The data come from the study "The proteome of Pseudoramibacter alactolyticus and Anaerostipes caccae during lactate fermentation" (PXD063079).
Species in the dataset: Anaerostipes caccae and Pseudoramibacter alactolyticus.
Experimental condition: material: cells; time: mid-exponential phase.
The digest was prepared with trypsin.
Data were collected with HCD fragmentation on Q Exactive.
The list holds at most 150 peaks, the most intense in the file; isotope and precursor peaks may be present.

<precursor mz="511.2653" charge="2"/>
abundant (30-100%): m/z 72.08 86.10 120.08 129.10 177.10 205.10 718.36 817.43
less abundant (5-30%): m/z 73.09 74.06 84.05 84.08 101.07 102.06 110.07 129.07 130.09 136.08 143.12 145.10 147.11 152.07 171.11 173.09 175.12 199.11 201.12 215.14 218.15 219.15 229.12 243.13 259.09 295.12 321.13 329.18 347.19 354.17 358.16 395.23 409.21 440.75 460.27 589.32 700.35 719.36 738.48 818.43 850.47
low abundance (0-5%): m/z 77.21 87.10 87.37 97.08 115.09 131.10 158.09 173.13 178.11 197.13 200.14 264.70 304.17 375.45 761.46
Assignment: GFVEELEAK
Reliability: 0.99
Error: +3.2 ppm; Matched intensity: 77%; Cleavages seen: 7 of 8
Assigned peaks: 72.08 Imm-V | 86.10 Imm-L/I | 177.10 a2 | 120.08 Imm-F | 718.36 y6 | 205.10 b2 | 129.10 y1-18 | 817.43 y7 | 147.11 y1 | 84.08 Imm-K-17 | 218.15 y2 | 589.32 y5 | 229.12 int(VE) | 201.12 y2-17 | 84.05 Imm-E-18 | 102.06 Imm-E | 460.27 y4 | 259.09 int(EE) | 130.09 y1-17 | 347.19 y3 | 329.18 y3-18 | 719.36 y6 M+1 | 215.14 int(EL-28) | 818.43 y7 M+1 | 358.16 int(VEE) | 409.21 y7^2 | 243.13 int(EL) | 700.35 y6-18 | 73.09 Imm-V M+1 | 200.14 y2-18 | 87.10 Imm-L/I M+1 | 304.17 b3 | 178.11 a2 M+1